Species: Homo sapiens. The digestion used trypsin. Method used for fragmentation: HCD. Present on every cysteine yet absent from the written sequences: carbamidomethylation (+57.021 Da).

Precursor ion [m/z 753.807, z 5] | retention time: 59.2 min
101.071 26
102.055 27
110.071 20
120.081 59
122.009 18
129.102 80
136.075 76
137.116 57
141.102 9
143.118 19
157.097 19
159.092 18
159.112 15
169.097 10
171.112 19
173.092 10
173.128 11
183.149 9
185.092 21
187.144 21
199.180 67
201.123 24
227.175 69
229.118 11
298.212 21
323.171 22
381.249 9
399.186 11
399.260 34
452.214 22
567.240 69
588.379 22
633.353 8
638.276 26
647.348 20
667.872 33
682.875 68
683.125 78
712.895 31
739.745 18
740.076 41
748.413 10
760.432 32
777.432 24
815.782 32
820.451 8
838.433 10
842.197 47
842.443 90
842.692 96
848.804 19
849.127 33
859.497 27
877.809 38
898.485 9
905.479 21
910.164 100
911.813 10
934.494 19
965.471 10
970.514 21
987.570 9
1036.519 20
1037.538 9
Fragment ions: 588.379 [y5+]; 760.432 [y7+]; 859.497 [y8+]; 667.872 [y12++]; 739.745 [y20+++]; 777.432 [y21+++]; 815.782 [y22+++]; 848.804 [y23+++]; 877.809 [y24+++]; 910.164 [y25+++]; 227.175 [b2+]; 298.212 [b3+]; 399.260 [b4+]; 1036.519 [b10+]; 381.249 [b4-H2O+]; 199.180 [a2+]; 323.171 [PPQ internal]; 399.186 [PSVD internal]; 452.214 [PPQE internal]; 567.240 [PPQED internal]; 638.276 [PPQEDA internal]; 101.071 [imm Q]; 102.055 [imm E]; 136.075 [imm Y]; 740.076 [y20+++ iso1]
Assignment: ILATPPQEDAPSVDIANIRMPSLPSYKVGDKIATR at M+1
How sure: 90%
Next best: none found
Modifications: none | Calculated mass: 3762.9978 Da | Protein match: Transketolase (TKT, P29401) | Position in protein: 284-318 | Precursor neutral mass: 3763.999 Da (M+1 peak)